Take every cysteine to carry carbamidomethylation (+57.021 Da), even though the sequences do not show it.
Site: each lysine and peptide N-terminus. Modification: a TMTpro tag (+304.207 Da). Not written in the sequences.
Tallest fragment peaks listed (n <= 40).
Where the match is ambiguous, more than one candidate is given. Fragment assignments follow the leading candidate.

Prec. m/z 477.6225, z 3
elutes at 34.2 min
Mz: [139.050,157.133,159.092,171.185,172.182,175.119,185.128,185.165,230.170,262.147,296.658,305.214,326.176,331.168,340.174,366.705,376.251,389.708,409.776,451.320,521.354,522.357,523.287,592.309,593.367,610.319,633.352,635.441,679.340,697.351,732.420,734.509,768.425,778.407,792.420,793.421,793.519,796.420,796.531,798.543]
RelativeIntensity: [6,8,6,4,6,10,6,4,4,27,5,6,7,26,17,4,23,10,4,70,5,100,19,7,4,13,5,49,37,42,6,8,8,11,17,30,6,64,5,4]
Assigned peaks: {"y1 +K": 451.32, "y2 +A": 522.36, "y3 +L": 635.44, "y4 +V": 734.51, "b1 +A": 376.25, "b2 +M[Oxidation]": 523.29, "b3 +S": 610.32, "b4 +S": 697.35, "b5 +V": 796.42, "b3-H2O": 592.31, "b4-CH4SO": 633.35, "b4-H2O": 679.34, "b5-CH4SO": 732.42, "b5-H2O": 778.41, "a5": 768.43, "int(LA-CO)": 157.13, "int(LA)": 185.13, "intact tag": 305.21}
Likeliest peptide: AM[Oxidation]SSVLAK
Match probability: 99%
Formula: C50[13C]14H113N11[15N]4O18S
Monoisotopic mass: 1429.8460 Da
Error: -0.2 ppm
Explained intensity: 69%
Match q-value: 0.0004
Species: Mus musculus
Neutral mass: 1429.846 Da
Peptide ends: one end was not made by the enzyme
Order taken from the database: none

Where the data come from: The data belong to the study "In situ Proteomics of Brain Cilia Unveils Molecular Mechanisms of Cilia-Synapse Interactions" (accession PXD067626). Biological source: Mus musculus. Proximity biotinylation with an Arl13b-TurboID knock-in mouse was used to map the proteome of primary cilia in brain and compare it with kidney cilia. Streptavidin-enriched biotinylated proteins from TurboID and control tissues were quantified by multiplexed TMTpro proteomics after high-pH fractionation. Recorded for this sample: extract: streptavidin-enriched biotinylated proteins; fraction: fraction 10. Enzymatic digestion was performed using trypsin. Acquired with HCD fragmentation.